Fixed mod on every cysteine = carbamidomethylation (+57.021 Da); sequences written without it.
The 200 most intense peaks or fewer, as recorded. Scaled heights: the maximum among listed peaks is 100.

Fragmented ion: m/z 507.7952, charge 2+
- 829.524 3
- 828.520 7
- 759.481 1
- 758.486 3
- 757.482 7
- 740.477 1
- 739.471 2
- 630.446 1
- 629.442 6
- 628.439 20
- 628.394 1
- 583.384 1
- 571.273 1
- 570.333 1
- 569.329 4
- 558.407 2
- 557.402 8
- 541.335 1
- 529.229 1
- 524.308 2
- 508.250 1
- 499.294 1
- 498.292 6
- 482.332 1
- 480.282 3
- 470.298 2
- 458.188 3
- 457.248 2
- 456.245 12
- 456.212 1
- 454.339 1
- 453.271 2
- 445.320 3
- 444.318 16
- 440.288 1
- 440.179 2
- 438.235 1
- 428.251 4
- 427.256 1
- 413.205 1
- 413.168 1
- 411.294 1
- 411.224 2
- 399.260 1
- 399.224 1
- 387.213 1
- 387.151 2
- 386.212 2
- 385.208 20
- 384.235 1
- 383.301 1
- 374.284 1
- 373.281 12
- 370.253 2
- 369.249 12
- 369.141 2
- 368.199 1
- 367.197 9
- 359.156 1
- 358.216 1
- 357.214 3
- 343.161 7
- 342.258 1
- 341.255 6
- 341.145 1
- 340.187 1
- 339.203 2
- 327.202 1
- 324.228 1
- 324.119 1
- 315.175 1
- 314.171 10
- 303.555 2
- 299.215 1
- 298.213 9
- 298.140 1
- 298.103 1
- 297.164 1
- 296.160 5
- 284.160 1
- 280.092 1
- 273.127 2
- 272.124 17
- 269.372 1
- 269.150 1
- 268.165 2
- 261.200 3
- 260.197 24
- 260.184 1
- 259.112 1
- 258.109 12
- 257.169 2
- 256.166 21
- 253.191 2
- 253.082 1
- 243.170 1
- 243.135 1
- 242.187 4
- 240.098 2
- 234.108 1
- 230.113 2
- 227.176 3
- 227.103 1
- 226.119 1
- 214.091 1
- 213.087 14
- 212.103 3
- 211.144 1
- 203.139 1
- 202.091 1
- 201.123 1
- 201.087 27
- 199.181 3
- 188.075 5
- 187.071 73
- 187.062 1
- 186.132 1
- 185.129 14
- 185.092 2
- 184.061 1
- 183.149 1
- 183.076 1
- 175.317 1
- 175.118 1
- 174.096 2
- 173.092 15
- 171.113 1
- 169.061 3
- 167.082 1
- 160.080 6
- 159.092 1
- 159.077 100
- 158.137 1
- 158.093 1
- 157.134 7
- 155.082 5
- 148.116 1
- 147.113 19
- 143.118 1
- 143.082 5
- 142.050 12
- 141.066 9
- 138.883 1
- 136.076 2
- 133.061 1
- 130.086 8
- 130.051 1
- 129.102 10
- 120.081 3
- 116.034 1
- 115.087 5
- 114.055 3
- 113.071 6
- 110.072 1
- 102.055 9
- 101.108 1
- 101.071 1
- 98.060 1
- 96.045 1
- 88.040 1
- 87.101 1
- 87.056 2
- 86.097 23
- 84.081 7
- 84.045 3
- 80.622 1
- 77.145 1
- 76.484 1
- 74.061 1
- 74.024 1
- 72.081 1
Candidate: N(+0.98)AAEAIAILK (prob. 99%)
Modifications: deamidation on N1 | Theoretical neutral mass: 1013.5757 Da | Mass error: +0.1 ppm | Organism: Staphylococcus aureus | Order taken from the database: N1-A2
Assigned peaks: [(84.05, "imm(E-H2O)"), (84.08, "imm(K-NH3)"), (86.10, "imm(L/I)"), (87.10, "imm(L/I) 13C"), (88.04, "a(1)+"), (101.11, "imm(K)"), (102.06, "imm(E)"), (115.09, "int(AA-CO)"), (129.10, "y(1)-H2O+"), (130.09, "y(1)-NH3+"), (143.08, "int(AA)"), (147.11, "y(1)+"), (148.12, "y(1)+ 13C"), (157.13, "int(AI-CO)"), (158.14, "int(AI-CO) 13C"), (159.08, "a(2)+"), (160.08, "a(2)+ 13C"), (169.06, "b(2)-H2O+"), (173.09, "int(AE-CO)"), (174.10, "int(AE-CO) 13C"), (183.08, "int(AE-H2O)"), (185.13, "int(AI)"), (186.13, "int(AI) 13C"), (187.07, "b(2)+"), (188.08, "b(2)+ 13C"), (199.18, "int(IL-CO)"), (201.09, "int(AE)"), (202.09, "int(AE) 13C"), (227.18, "int(IL)"), (230.11, "a(3)+"), (240.10, "b(3)-H2O+"), (242.19, "y(2)-H2O+"), (243.17, "y(2)-NH3+"), (256.17, "int(AIA)"), (257.17, "int(AIA) 13C"), (258.11, "b(3)+"), (259.11, "b(3)+ 13C"), (260.20, "y(2)+"), (261.20, "y(2)+ 13C"), (272.12, "int(AAE)"), (273.13, "int(AAE) 13C"), (296.16, "int(EAI-H2O)"), (297.16, "int(EAI-H2O) 13C"), (298.21, "int(IAI)"), (299.22, "int(IAI) 13C"), (314.17, "int(EAI)"), (315.18, "int(EAI) 13C"), (343.16, "int(AAEA)"), (359.16, "a(4)+"), (369.14, "b(4)-H2O+"), (369.25, "int(AIAI)"), (370.25, "int(AIAI) 13C"), (373.28, "y(3)+"), (374.28, "y(3)+ 13C"), (385.21, "int(AEAI)"), (386.21, "int(AEAI) 13C"), (387.15, "b(4)+"), (387.21, "int(AEAI) 13C2"), (411.29, "int(IAIL)"), (440.18, "b(5)-H2O+"), (444.32, "y(4)+"), (445.32, "y(4)+ 13C"), (458.19, "b(5)+"), (557.40, "y(5)+"), (558.41, "y(5)+ 13C"), (571.27, "b(6)+"), (628.44, "y(6)+"), (629.44, "y(6)+ 13C"), (630.45, "y(6)+ 13C2"), (739.47, "y(7)-H2O+"), (740.48, "y(7)-H2O+ 13C"), (757.48, "y(7)+"), (758.49, "y(7)+ 13C"), (828.52, "y(8)+"), (829.52, "y(8)+ 13C")]

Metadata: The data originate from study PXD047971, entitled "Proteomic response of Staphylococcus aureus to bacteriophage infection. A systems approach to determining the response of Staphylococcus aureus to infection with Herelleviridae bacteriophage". Source species: Staphylococcus aureus. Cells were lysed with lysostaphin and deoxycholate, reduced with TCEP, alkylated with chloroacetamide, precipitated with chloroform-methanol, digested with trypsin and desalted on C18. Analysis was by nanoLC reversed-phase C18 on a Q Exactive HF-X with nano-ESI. Sample details: strain: SA191REV (sequence type 239); material: cells; medium: LB. The protease used was trypsin.